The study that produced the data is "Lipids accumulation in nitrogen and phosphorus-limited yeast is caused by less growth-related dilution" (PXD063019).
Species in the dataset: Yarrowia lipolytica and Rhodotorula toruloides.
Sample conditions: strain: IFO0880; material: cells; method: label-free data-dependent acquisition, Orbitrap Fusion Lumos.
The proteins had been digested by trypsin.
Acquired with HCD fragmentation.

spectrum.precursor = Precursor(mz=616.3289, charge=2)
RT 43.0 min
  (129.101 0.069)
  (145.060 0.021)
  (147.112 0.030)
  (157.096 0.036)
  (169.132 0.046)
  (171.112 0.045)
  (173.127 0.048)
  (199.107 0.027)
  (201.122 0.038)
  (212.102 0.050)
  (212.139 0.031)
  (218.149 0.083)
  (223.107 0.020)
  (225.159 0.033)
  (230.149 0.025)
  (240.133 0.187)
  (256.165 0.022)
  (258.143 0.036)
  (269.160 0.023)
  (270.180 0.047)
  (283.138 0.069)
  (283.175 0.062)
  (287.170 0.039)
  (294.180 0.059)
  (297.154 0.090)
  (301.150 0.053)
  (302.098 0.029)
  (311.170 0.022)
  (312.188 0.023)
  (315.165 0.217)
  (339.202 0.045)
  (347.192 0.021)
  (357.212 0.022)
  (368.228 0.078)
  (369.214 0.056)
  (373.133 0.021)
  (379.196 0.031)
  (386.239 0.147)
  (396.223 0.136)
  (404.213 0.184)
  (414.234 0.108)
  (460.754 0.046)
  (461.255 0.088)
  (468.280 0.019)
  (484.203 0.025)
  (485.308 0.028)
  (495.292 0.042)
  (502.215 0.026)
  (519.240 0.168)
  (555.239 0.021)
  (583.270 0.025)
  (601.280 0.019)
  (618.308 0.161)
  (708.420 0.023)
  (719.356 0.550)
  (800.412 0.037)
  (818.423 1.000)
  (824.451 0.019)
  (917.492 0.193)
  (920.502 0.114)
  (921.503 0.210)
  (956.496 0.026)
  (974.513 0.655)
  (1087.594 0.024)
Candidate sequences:
1. GSIGVVTVDGEAK - high
Precursor error: -1.9 ppm
Explained intensity: 77%
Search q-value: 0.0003
Observed mass: 1230.643 Da
Order not fixed by the main ion series: G1-S2
Assigned peaks:
  (129.101 0.069) (y1-18)
  (145.060 0.021) (b2)
  (147.112 0.030) (y1)
  (157.096 0.036) (int GV)
  (169.132 0.046) (n/a)
  (171.112 0.045) (int IG)
  (173.127 0.048) (n/a)
  (199.107 0.027) (n/a)
  (201.122 0.038) (y2-17)
  (212.102 0.050) (n/a)
  (212.139 0.031) (n/a)
  (218.149 0.083) (y2)
  (223.107 0.020) (n/a)
  (225.159 0.033) (n/a)
  (230.149 0.025) (a3)
  (240.133 0.187) (b3-18)
  (256.165 0.022) (int GVV)
  (258.143 0.036) (b3)
  (269.160 0.023) (n/a)
  (270.180 0.047) (int IGV)
  (283.138 0.069) (n/a)
  (283.175 0.062) (n/a)
  (287.170 0.039) (a4)
  (294.180 0.059) (n/a)
  (297.154 0.090) (b4-18)
  (301.150 0.053) (n/a)
  (302.098 0.029) (int DGE)
  (311.170 0.022) (n/a)
  (312.188 0.023) (n/a)
  (315.165 0.217) (b4)
  (339.202 0.045) (n/a)
  (347.192 0.021) (y3)
  (357.212 0.022) (int SIGV)
  (368.228 0.078) (n/a)
  (369.214 0.056) (n/a)
  (373.133 0.021) (int DGEA)
  (379.196 0.031) (n/a)
  (386.239 0.147) (a5)
  (396.223 0.136) (b5-18)
  (404.213 0.184) (y4)
  (414.234 0.108) (b5)
  (460.754 0.046) (n/a)
  (461.255 0.088) (n/a)
  (468.280 0.019) (n/a)
  (484.203 0.025) (n/a)
  (485.308 0.028) (n/a)
  (495.292 0.042) (b6-18)
  (502.215 0.026) (y5-17)
  (519.240 0.168) (y5)
  (555.239 0.021) (n/a)
  (583.270 0.025) (n/a)
  (601.280 0.019) (y6-17)
  (618.308 0.161) (y6)
  (708.420 0.023) (n/a)
  (719.356 0.550) (y7)
  (800.412 0.037) (y8-18)
  (818.423 1.000) (y8)
  (824.451 0.019) (n/a)
  (917.492 0.193) (y9)
  (920.502 0.114) (n/a)
  (921.503 0.210) (n/a)
  (956.496 0.026) (y10-18)
  (974.513 0.655) (y10)
  (1087.594 0.024) (y11)